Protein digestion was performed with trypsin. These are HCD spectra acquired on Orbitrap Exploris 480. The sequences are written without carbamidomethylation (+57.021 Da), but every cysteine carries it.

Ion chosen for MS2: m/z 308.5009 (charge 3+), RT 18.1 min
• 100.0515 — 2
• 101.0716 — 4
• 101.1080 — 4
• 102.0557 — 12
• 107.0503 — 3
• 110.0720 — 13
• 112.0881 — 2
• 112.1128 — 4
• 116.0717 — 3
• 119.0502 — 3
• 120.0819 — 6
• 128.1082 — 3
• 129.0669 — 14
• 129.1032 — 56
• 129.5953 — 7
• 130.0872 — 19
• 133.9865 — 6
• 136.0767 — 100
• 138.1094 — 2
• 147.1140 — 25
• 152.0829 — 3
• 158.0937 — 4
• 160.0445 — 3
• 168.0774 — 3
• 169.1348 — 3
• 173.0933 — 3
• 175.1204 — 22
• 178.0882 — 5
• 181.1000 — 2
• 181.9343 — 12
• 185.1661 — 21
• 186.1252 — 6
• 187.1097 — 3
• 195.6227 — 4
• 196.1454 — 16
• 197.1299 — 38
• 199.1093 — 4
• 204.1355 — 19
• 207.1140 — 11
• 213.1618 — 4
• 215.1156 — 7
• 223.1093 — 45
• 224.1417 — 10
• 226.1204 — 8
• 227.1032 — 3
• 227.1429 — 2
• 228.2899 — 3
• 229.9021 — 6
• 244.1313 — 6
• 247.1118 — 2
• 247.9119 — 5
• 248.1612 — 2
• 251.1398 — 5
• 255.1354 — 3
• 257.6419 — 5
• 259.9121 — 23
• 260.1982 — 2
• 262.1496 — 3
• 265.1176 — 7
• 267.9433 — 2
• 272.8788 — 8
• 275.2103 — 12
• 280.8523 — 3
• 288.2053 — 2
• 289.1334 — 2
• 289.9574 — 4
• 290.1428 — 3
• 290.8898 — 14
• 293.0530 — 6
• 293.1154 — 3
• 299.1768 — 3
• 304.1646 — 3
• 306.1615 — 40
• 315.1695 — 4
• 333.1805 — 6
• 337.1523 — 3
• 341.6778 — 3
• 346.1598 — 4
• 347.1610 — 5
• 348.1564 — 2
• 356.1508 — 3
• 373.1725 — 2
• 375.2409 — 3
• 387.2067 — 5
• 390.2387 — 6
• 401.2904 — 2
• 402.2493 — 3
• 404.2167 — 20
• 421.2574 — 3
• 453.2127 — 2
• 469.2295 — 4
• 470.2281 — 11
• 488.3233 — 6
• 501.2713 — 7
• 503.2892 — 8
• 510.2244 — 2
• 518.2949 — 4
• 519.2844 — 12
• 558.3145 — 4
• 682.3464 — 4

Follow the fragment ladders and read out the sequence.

With m/z 308.5009 and charge 3+, the precursor has a neutral mass of 922.481 Da.

y ions, from the C-terminus, starting at water plus a proton (19.018):
y1 147.1140: +128.0962 = K
y2 275.2103: +128.0963 = K
y3 390.2387: +115.0284 = D
y4 519.2844: +129.0457 = E
y5 682.3464: +163.0620 = Y
MH+ - last y ion: 241.14 = a gap that could be L/I + Q

Result: [241.14]YEDKK, incomplete where a mass is shown.

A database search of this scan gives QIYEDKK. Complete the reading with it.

241.14 Da is QI, whose residues add up to 241.143.
Its calculated mass is 922.476 Da, and the precursor gives 922.481.

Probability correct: 99%
Peak labels:
101.0716,a1
101.1080,K immonium
102.0557,E immonium
129.1032,y1-H2O
129.5953,y2-NH3++
130.0872,y1-NH3
136.0767,Y immonium
138.1094,y2++
147.1140,y1
187.1097,y3-NH3++
195.6227,y3++
224.1417,b2-H2O
251.1398,y4-H2O++
275.2103,y2
341.6778,y5++
373.1725,internal EDK
387.2067,b3-H2O
390.2387,y3
501.2713,y4-H2O
519.2844,y4
682.3464,y5